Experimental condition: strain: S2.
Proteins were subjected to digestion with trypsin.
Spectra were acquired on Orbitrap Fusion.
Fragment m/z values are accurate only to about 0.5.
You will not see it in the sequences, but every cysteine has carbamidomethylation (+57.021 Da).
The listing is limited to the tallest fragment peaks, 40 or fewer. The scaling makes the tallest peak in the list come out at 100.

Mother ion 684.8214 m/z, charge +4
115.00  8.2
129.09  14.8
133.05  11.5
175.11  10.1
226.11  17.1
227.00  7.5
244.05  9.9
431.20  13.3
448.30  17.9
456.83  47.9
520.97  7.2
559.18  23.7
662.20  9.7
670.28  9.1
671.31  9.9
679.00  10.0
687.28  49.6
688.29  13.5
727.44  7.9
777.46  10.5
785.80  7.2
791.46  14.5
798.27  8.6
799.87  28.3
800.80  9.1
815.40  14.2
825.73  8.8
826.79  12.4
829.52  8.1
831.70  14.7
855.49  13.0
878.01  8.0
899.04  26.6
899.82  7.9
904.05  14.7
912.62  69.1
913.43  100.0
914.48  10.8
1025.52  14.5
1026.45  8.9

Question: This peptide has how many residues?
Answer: Length: 22 residues.

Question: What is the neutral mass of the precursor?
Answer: That works out to 2735.256 Da: (m/z − 1.00728) × 4.

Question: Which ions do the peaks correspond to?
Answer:
y1	175.11
y3	431.20
y4	559.18
y5	687.28
y6	815.40
y7 2+	456.83
b2	244.05
b6	670.28
b11 2+	671.31
b13 2+	799.87
y6-NH3	798.27
b2-H2O	226.11
b15-H2O 2+	904.05
y7 or b15 2+	912.62
y5 isotope	688.29

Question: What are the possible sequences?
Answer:
#1 DQQLNADRDREQEPEPQQQQQR	99%

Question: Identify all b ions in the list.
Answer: b2, b6, b11 and b13.

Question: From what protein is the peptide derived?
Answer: Supporter of activation of yellow protein (e(y)3, Q9VWF2, Drosophila melanogaster), residues 77 to 98.

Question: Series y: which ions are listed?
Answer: y1, y3, y4, y5, y6 and y7.

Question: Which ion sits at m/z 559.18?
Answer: The signal at m/z 559.18 is annotated y4: the last 4 residues (QQQR), charge 1+.